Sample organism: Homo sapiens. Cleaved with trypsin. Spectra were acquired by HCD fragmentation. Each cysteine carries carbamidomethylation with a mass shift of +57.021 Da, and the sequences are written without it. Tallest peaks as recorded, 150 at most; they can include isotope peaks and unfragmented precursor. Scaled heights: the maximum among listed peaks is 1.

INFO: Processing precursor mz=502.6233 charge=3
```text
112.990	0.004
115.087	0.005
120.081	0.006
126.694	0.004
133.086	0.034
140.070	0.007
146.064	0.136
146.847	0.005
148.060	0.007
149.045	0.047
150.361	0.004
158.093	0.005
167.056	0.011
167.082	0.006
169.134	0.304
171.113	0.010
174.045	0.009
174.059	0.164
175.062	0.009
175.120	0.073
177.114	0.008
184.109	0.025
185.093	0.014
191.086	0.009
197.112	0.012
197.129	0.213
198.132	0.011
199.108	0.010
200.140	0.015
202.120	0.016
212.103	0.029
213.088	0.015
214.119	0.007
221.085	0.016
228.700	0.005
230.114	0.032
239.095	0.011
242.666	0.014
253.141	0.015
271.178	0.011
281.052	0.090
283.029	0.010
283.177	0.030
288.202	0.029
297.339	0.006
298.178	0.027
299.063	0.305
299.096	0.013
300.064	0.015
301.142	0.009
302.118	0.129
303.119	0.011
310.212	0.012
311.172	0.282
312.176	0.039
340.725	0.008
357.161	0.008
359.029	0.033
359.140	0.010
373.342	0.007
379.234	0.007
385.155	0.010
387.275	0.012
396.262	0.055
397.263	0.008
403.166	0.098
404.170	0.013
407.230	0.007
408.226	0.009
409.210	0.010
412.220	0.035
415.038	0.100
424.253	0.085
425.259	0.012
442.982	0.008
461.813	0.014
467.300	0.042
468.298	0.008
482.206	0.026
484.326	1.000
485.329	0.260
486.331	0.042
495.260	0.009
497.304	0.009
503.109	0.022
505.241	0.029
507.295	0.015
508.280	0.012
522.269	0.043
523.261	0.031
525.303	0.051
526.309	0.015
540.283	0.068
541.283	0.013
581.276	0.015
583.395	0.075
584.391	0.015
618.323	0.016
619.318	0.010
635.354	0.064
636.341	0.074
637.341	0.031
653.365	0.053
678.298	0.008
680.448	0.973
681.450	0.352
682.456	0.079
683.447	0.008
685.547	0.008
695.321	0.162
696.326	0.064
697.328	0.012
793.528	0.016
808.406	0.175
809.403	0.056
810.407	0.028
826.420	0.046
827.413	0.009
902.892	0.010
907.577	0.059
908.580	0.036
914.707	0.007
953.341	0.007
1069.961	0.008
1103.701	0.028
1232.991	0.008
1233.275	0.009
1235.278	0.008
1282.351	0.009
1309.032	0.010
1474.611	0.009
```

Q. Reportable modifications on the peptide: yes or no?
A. Yes, acetylation on the N-terminus.

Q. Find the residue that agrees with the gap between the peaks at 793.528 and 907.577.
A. Between the peaks lies a gap of 114.049, matching asparagine (N), for which the residue mass is 114.043.

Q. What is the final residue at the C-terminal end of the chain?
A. Arginine (R)

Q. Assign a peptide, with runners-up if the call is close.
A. [Acetyl]-MQTPVNIPVPVLR [0.99]

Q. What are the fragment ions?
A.
  146.064 a1
  158.093 y1-17
  169.134 PV-28 internal
  171.113 TP-28 internal
  174.059 b1
  175.062 b1 M+1
  175.120 y1
  197.129 PV internal
  198.132 PV internal M+1
  199.108 TP internal
  202.120 QT-28 internal
  212.103 QT-18 internal
  214.119 VN internal
  230.114 QT internal
  242.666 y4^2
  271.178 y2-17
  288.202 y2
  298.178 TPV internal
  302.118 b2
  303.119 b2 M+1
  310.212 IPV internal
  311.172 PVN internal
  312.176 PVN internal M+1
  340.725 y6^2
  385.155 b3-18
  387.275 y3
  403.166 b3
  404.170 b3 M+1
  412.220 TPVN internal
  467.300 y4-17
  468.298 y4-17 M+1
  482.206 b4-18
  484.326 y4
  485.329 y4 M+1
  486.331 y4 M+2
  581.276 b5-18
  583.395 y5
  680.448 y6
  681.450 y6 M+1
  682.456 y6 M+2
  695.321 b6-18
  696.326 b6-18 M+1
  697.328 b6-18 M+2
  793.528 y7
  808.406 b7-18
  809.403 b7-18 M+1
  810.407 b7-18 M+2
  826.420 b7
  907.577 y8
  908.580 y8 M+1
  1103.701 y10

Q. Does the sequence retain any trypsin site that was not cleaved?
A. No missed sites.

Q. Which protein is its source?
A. Gem-associated protein 7 (GEMIN7, Q9H840), residues 1 to 13.

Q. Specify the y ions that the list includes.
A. y1, y2, y3, y4, y5, y6, y7, y8 and y10.